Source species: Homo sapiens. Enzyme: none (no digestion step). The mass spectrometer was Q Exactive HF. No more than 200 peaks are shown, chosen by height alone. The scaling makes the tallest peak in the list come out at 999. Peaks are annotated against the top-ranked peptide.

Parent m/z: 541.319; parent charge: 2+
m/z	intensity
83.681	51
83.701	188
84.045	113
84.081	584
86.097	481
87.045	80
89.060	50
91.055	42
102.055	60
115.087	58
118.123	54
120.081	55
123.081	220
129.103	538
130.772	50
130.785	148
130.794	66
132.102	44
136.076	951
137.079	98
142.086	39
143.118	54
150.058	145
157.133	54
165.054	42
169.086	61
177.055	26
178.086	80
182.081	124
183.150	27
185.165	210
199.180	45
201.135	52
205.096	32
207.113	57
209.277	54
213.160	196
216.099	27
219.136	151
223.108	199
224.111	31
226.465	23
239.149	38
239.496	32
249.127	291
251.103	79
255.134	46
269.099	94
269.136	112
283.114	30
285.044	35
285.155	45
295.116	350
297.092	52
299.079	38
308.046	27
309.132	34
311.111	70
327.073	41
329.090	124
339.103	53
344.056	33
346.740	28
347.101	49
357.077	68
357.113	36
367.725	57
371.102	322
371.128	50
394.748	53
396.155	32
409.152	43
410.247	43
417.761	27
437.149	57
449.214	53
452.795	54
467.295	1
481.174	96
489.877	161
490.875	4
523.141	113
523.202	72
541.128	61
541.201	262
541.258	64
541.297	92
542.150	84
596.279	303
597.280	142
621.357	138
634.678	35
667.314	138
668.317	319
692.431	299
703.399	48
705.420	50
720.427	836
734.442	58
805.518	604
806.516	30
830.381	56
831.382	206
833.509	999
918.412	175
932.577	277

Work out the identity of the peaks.
  150.058 y1
  249.127 y2
  621.357 b5
  720.427 b6
  833.509 b7
  932.577 b8
  239.149 b2-H2O
  703.399 b6-NH3
  692.431 a6
  805.518 a7
  84.045 immonium Q-NH3
  84.081 immonium K-NH3
  86.097 immonium L/I
  806.516 a7 isotope

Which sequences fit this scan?
- KQRAHVIVM: near certain, 98%

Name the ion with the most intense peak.
mz=833.509; ion=b7; description=the first 7 residues (KQRAHVI), charge 1+

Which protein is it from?
Transitional endoplasmic reticulum ATPase (VCP, P55072), residues 336 to 344.

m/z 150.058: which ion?
The ion at m/z 150.058 is y1, corresponding to the last residue (M), charge 1+.

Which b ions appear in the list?
b5, b6, b7 and b8.